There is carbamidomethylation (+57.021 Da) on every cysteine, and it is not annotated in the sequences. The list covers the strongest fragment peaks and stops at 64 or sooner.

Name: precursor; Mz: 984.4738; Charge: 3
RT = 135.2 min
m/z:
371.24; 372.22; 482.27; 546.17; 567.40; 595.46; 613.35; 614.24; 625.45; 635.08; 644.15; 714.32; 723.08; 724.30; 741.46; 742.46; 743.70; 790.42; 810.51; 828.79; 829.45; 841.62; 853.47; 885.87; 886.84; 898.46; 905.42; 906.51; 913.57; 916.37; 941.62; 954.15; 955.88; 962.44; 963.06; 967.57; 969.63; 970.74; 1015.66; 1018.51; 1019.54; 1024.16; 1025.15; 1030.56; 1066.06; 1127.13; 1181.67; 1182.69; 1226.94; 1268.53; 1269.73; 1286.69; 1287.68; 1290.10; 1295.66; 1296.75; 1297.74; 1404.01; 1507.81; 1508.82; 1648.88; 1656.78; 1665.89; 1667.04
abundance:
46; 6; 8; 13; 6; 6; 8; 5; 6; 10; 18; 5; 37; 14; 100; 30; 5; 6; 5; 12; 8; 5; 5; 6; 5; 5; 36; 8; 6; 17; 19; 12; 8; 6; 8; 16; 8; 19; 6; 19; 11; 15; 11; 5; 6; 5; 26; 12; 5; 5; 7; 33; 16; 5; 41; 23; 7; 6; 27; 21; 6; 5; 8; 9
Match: (+43.01)-VARFICDIYNPDGTPFEGDPRNNLK
Probability correct: 85%
Formula: C129H195N37O41S; Matched intensity: 71%; Backbone bonds with an ion: 11 of 24; Protein match: Glutamine synthetase (glnA, P12425); Position in protein: 89-113; Species: Bacillus subtilis; Observed mass: 2950.400 Da; Stretches of unproven order: V1-C6, P11-D12, G13-T14, G18-D19, P20-K25
Labelled peaks:
741.46,y_6
371.24,y_6(2+)
913.57,y_8
595.46,y_10(2+)
1286.69,y_11
644.15,y_11(2+)
723.08,y_13(2+)
482.27,y_13(3+)
1656.78,y_15
828.79,y_15(2+)
885.87,y_16(2+)
967.57,y_17(2+)
1024.16,y_18(2+)
790.42,b_6
905.42,b_7
1018.51,b_8
1181.67,b_9
1295.66,b_10
1507.81,b_12
1665.89,b_14
955.88,b_16(2+)
1269.73,y_11-17
613.35,b_5-17
742.46,y_6 isotope
906.51,b_7 isotope
1019.54,b_8 isotope
1182.69,b_9 isotope
1287.68,y_11 isotope
1296.75,b_10 isotope
1508.82,b_12 isotope
1667.04,b_14 isotope

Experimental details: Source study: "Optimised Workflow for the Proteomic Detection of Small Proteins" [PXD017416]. The sample was taken from Bacillus subtilis subsp. subtilis str. 168. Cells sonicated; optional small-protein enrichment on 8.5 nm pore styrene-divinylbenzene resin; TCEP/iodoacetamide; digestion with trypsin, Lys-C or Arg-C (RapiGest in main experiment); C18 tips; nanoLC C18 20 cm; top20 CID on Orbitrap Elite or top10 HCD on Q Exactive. Sample details: strain: 168 trp+; material: cells; extract: Lys-C digest; method: LTQ Orbitrap Elite, CID. Protease for the digest: trypsin. The spectra were recorded with CID fragmentation. Expect fragment mass errors of up to 0.5 m/z.